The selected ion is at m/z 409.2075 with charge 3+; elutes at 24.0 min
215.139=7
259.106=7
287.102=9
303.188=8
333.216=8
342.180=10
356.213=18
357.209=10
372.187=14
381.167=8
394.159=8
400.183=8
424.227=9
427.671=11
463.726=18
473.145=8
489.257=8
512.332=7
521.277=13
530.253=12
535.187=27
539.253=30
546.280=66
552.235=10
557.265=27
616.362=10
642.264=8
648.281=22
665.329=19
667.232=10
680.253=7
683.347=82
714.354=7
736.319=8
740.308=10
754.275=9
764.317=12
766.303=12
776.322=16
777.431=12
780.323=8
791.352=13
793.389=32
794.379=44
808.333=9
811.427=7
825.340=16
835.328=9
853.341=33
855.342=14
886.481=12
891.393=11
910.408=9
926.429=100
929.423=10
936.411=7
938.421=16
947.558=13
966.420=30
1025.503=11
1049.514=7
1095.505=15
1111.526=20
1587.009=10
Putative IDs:
* ISVDQHGDNLK: almost certain, 99%
Mods: none
Elemental formula: C51H84N16O19
Theoretical neutral mass: 1224.6099 Da
Precursor mass error: -7.5 ppm
Explained intensity: 43%
Bonds covered: 6 of 10
Protein: Keratin, type II cytoskeletal 4 (KRT4, P19013)
Neutral mass: 1224.601 Da
Specificity: one end was not made by the enzyme
Fragment assignments:
215.139=7 n/a
259.106=7 n/a
287.102=9 n/a
303.188=8 n/a
333.216=8 n/a
342.180=10 y6^2+
356.213=18 n/a
357.209=10 y3-17
372.187=14 n/a
381.167=8 n/a
394.159=8 n/a
400.183=8 internal-GDNL
424.227=9 n/a
427.671=11 n/a
463.726=18 y8^2+
473.145=8 n/a
489.257=8 y4
512.332=7 n/a
521.277=13 n/a
530.253=12 n/a
535.187=27 n/a
539.253=30 n/a
546.280=66 y5
552.235=10 n/a
557.265=27 n/a
616.362=10 n/a
642.264=8 n/a
648.281=22 n/a
665.329=19 y6-18
667.232=10 n/a
680.253=7 n/a
683.347=82 y6
714.354=7 n/a
736.319=8 n/a
740.308=10 n/a
754.275=9 n/a
764.317=12 n/a
766.303=12 n/a
776.322=16 n/a
777.431=12 n/a
780.323=8 n/a
791.352=13 n/a
793.389=32 y7-18
794.379=44 y7-17
808.333=9 n/a
811.427=7 n/a
825.340=16 n/a
835.328=9 n/a
853.341=33 n/a
855.342=14 n/a
886.481=12 n/a
891.393=11 n/a
910.408=9 n/a
926.429=100 y8
929.423=10 n/a
936.411=7 n/a
938.421=16 n/a
947.558=13 n/a
966.420=30 b9
1025.503=11 y9
1049.514=7 n/a
1095.505=15 y10-17
1111.526=20 n/a
1587.009=10 n/a

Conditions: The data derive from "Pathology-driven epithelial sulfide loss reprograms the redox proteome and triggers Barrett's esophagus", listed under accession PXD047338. The analysed material came from Homo sapiens. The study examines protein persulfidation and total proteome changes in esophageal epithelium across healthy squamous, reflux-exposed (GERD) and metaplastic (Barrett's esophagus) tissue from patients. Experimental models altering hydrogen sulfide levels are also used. Protease: trypsin. Measurements were performed with timsTOF Pro 2 as the instrument.